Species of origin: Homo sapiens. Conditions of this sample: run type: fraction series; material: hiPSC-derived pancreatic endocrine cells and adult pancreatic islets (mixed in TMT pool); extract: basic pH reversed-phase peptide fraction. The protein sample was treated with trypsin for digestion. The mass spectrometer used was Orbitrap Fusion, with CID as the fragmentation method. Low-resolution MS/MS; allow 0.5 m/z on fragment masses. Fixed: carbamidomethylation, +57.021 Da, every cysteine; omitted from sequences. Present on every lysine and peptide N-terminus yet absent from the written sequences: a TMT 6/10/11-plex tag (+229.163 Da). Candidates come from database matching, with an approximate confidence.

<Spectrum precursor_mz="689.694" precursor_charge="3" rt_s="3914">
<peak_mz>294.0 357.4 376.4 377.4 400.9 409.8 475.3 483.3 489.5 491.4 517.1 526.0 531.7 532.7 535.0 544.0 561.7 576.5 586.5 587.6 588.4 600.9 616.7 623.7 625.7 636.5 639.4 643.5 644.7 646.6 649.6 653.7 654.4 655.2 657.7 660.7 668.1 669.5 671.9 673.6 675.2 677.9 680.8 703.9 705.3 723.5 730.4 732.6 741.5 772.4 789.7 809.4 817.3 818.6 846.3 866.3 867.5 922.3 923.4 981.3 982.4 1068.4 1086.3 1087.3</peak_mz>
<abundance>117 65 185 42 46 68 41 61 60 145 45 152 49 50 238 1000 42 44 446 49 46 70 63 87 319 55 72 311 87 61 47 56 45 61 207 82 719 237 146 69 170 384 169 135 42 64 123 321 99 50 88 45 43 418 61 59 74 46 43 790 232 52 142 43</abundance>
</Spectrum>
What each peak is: 376.4 [y(1)] | 489.5 [y(2)] | 586.5 [y(3)] | 294.0 [y(3) 2+] | 643.5 [y(4)] | 730.4 [y(5)] | 544.0 [y(9) 2+] | 818.6 [y(14) 2+] | 705.3 [b(5)] | 981.3 [b(7)] | 491.4 [b(7) 2+] | 669.5 [b(11) 2+] | 741.5 [b(13) 2+] | 789.7 [b(14) 2+] | 535.0 [y(9)-H2O 2+] | 703.9 [b(12)-H2O 2+] | 732.6 [b(13)-H2O 2+] | 625.7 [y(10) 2+ or b(10) 2+] | 377.4 [y(1) M+1] | 587.6 [y(3) M+1] | 982.4 [b(7) M+1]
Putative IDs:
1. DSEGSLYPDGSSGPLK (prob. 99%)
Calculated monoisotopic mass: 2066.0574 Da | Backbone bonds with an ion: 8 of 15 | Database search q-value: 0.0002 | From protein: Hephaestin (HEPH, Q9BQS7) | Protein's organism: Homo sapiens | Order taken from the database: D1-S2, E3-S5, L6-Y7, P8-S11